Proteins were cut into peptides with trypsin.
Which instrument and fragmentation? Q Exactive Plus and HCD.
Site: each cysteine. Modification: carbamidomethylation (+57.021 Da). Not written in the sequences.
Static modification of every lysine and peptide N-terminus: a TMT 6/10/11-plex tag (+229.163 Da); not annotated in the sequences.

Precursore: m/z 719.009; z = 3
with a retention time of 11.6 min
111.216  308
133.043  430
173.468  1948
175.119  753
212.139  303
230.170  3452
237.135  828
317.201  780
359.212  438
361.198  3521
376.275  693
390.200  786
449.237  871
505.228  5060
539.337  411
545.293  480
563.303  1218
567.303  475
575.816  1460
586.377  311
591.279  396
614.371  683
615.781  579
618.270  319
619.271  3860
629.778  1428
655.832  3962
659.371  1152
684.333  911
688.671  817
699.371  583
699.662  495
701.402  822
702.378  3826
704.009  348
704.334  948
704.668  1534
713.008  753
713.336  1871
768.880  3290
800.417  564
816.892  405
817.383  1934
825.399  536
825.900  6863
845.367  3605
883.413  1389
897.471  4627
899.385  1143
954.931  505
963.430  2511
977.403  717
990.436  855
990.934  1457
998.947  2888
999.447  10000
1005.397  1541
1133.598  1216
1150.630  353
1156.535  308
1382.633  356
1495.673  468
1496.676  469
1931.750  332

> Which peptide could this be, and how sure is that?
CDNPECPRPTCYK (prob. 99%)

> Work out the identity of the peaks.
m/z 825.90: y11++
m/z 505.23: b2
m/z 897.47: y5
m/z 655.83: y8++
m/z 619.27: b3
m/z 845.37: b5
m/z 230.17: tag ion
m/z 768.88: y10++
m/z 817.38: y11-NH3++
m/z 713.34: precursor-NH3+++
m/z 1005.40: b6
m/z 575.82: y7++
m/z 629.78: b8++
m/z 883.41: y12++
m/z 1133.60: y7-NH3
m/z 449.24: y5++
m/z 390.20: b1
m/z 713.01: precursor-H2O+++
m/z 977.40: a6
m/z 376.28: y1
m/z 699.37: y3
m/z 800.42: y4
m/z 567.30: y7-NH3++
m/z 133.04: imm(C(cam))
m/z 539.34: y2
m/z 816.89: y11-H2O++
m/z 591.28: a3
m/z 1150.63: y7

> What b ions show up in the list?
b1, b2, b3, b5, b6 and b8.